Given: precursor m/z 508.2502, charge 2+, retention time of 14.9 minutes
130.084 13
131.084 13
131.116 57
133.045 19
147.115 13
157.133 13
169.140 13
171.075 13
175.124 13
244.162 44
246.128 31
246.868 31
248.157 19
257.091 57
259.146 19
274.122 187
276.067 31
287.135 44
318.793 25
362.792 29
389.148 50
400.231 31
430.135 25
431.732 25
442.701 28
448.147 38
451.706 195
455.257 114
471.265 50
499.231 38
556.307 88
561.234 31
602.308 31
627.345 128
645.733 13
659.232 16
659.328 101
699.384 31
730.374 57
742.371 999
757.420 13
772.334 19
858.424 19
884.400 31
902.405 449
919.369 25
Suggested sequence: IC(cam)DATPNPK
Estimated probability: 99%
Precursor error: +5.3 ppm | Cleavages seen: 7 of 8 | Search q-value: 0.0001 | Protein's organism: Actinidia chinensis
Peak annotations:
- 742.37: y_7
- 902.41: y_8
- 451.71: y_8^2
- 274.12: b_2
- 627.35: y_6
- 455.26: y_4
- 556.31: y_5
- 389.15: b_3
- 244.16: y_2
- 448.15: int. C(cam)DAT
- 246.13: a_2
- 276.07: int. C(cam)D
- 561.23: b_5
- 884.40: y_8-H2O
- 442.70: y_8-H2O^2
- 772.33: b_7
- 130.08: y_1-NH3
- 147.12: y_1

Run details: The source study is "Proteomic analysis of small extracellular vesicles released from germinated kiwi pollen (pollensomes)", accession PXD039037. Sample organism: Actinidia chinensis. Experimental condition: material: extracellular vesicles from pollen; treatment: germinated pollen; medium: germination medium (10% sucrose, boric acid, calcium nitrate). The proteins had been digested by trypsin. The spectra were recorded on TripleTOF 6600.